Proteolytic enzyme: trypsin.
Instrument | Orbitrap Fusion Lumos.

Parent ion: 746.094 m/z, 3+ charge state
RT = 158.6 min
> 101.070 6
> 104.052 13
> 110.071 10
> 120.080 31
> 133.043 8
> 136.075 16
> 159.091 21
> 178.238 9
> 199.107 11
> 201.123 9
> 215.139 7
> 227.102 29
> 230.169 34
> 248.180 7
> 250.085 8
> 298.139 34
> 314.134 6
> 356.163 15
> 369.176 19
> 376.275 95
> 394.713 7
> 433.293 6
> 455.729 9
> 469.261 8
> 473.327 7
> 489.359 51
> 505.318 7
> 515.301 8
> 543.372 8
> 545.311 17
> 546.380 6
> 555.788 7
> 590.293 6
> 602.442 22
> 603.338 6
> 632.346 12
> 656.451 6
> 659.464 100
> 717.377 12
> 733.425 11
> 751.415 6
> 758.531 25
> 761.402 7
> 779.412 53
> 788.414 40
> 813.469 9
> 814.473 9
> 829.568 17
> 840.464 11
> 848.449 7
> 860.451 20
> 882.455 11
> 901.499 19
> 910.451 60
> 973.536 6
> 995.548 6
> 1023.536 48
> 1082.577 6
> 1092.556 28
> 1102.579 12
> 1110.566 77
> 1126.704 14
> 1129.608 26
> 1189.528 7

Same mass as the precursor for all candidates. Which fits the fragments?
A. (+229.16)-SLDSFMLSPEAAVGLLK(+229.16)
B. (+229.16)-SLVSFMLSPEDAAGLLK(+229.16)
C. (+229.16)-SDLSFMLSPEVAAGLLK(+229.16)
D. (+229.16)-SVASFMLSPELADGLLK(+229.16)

The answer is A.

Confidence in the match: secure, 99%
Fragment ions: y4 (659.464), y1 (376.275), b8 (1110.566), b6 (910.451), b5 (779.412), y2 (489.359), b7 (1023.536), internal PEA (298.139), intact tag (230.169), immonium F (120.080), internal PE (227.102), b8-H2O (1092.556), y5 (758.531), y3 (602.442), internal PEAA (369.176), y6 (829.568), b3 (545.311), y9 (1126.704), immonium M (104.052), b4 (632.346), internal PE-CO (199.107), a6 (882.455), internal LS (201.123), b5-H2O (761.402), a5 (751.415), internal SPE (314.134), a8 (1082.577)